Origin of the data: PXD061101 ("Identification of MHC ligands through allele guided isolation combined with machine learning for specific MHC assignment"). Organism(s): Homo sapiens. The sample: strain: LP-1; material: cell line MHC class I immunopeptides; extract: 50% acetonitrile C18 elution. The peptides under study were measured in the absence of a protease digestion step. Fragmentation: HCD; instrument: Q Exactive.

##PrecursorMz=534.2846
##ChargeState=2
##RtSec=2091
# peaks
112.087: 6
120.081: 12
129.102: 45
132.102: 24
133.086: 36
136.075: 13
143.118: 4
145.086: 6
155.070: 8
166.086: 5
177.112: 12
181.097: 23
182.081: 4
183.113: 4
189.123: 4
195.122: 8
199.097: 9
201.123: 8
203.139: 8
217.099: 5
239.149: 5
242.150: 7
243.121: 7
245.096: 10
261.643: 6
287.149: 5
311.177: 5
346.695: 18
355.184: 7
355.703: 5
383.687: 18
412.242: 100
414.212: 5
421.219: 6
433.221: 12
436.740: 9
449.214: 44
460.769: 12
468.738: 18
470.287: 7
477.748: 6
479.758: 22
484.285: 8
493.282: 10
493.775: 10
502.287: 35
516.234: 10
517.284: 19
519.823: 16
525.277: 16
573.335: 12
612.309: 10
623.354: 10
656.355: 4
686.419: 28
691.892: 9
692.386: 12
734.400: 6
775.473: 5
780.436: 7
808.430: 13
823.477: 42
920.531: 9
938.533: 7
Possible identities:
#1 M[+15.9949]PHLRDVAL, very high
Mods: oxidation on M1
Theoretical neutral mass: 1066.5594 Da
Precursor error: -4.4 ppm
Share of listed intensity explained: 44%
Cleavages seen: 7 of 8
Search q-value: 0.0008
Source protein: Insulin receptor-related protein (INSRR, P14616)
Residues: 120-128
Order taken from the database: R5-D6
What each peak is: 112.087 = imm R-NH3 | 132.102 = y1 | 181.097 = b2-CH4SO | 203.139 = y2 | 217.099 = a2 | 245.096 = b2 | 383.687 = b6^2 | 412.242 = y7^2 | 433.221 = b7^2 | 460.769 = y8^2 | 468.738 = b8^2 | 484.285 = internal LRDV | 502.287 = precursor-CH4SO^2 | 525.277 = precursor-H2O^2 | 573.335 = y5 | 686.419 = y6 | 823.477 = y7 | 920.531 = y8